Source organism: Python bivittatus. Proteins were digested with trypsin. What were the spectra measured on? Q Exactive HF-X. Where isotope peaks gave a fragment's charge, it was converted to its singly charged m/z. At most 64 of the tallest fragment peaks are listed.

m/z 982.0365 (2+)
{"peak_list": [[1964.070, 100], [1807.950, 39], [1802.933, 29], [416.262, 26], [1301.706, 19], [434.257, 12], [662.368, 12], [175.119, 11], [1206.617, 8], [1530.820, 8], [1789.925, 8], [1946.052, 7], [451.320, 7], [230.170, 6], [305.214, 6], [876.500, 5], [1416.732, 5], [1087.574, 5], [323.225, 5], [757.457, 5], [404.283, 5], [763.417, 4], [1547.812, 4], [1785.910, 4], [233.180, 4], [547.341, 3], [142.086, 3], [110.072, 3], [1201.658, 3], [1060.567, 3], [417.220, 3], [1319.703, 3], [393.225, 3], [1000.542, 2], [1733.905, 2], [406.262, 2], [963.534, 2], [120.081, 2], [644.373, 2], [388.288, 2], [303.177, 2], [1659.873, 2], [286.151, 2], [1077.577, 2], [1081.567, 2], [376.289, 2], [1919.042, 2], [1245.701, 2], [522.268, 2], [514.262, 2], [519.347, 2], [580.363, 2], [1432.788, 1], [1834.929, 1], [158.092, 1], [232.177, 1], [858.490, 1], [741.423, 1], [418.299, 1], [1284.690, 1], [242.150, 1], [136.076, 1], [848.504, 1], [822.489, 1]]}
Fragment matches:
175.12 → y1+ +R
303.18 → y2+ +Q
416.26 → y3+ +L
644.37 → y5+ +ID
757.46 → y6+ +I
1000.54 → y8+ +NE
1087.57 → y9+ +S
1301.71 → y11+ +TL
1416.73 → y12+ +D
434.26 → b1+ +(+304.21)-E
547.34 → b2+ +L
662.37 → b3+ +D
763.42 → b4+ +T
876.50 → b5+ +L
963.53 → b6+ +S
1077.58 → b7+ +N
1206.62 → b8+ +E
1319.70 → b9+ +I
1432.79 → b10+ +I
1547.81 → b11+ +D
158.09 → y1-NH3+
286.15 → y2-NH3+
514.26 → y4-NH3+
1284.69 → y11-NH3+
858.49 → b5-H2O+
406.26 → a1+
519.35 → a2+
848.50 → a5+
305.21 → intact tag
Sequences that fit:
1) (+304.21)-ELDTLSNEIIDLQR (0.99)
PTMs: a TMTpro tag on the N-terminus; Molecular formula: C78[13C]7H144N20[15N]2O30; Share of listed intensity explained: 37%; Bond coverage: 13 of 13; Source protein: Epidermal growth factor receptor substrate 15 isoform X1 (EPS15, A0A9F2WF17); Protein positions: 368-381; Measured neutral mass: 1962.058 Da